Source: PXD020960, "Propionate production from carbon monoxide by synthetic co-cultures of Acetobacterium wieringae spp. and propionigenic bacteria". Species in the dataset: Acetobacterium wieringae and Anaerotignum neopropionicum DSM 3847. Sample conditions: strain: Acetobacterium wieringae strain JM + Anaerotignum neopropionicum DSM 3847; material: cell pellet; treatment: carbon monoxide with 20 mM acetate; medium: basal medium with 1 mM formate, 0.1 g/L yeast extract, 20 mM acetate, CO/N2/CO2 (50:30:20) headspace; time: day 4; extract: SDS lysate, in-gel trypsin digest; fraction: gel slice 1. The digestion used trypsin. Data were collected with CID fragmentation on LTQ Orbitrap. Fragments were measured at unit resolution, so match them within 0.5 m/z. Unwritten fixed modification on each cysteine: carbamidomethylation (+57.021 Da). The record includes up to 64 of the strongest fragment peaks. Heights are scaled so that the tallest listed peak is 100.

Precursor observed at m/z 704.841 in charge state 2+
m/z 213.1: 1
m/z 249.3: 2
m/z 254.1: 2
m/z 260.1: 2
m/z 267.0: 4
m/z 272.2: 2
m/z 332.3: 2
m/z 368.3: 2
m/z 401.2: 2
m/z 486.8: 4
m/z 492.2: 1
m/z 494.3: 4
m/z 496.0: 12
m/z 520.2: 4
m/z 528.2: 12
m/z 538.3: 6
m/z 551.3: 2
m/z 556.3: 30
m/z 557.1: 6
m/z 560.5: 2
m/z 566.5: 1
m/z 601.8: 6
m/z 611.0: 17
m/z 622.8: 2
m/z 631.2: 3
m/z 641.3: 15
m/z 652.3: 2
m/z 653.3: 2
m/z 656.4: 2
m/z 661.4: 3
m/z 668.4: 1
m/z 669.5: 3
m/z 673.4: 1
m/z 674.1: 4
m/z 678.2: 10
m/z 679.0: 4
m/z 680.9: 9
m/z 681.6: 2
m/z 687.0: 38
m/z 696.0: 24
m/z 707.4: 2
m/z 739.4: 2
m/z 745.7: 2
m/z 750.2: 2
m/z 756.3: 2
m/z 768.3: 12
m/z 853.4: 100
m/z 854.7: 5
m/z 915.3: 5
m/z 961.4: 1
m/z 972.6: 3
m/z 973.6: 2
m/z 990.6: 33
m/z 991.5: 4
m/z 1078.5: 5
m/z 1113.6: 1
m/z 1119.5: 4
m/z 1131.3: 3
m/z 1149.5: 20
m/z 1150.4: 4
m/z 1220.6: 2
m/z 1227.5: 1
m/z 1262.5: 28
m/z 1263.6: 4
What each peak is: 486.8: y8-H2O(2+) | 494.3: y4 | 496.0: y8(2+) | 528.2: a5 | 538.3: b5-H2O | 551.3: y9-H2O(2+) | 556.3: b5 | 557.1: b5+i | 601.8: y10-H2O(2+) | 611.0: y10(2+) | 641.3: y5 | 653.3: b6 | 661.4: y11(2+) | 696.0: parent-H2O(2+) | 739.4: y6-NH3 | 768.3: b7 | 853.4: y7 | 915.3: b8 | 972.6: y8-H2O | 973.6: y8-H2O+i | 990.6: y8 | 991.5: y8+i | 1078.5: b9 | 1119.5: y9 | 1149.5: b10 | 1150.4: b10+i | 1262.5: b11 | 1263.6: b11+i
First choice: STTEHPDFYAIK
Estimated probability: 99%
Modifications: none
Calculated monoisotopic mass: 1407.6670 Da
Explained intensity: 74%
Bonds covered: 11 of 11
Neutral mass: 1407.667 Da
Residues the ladder does not order: none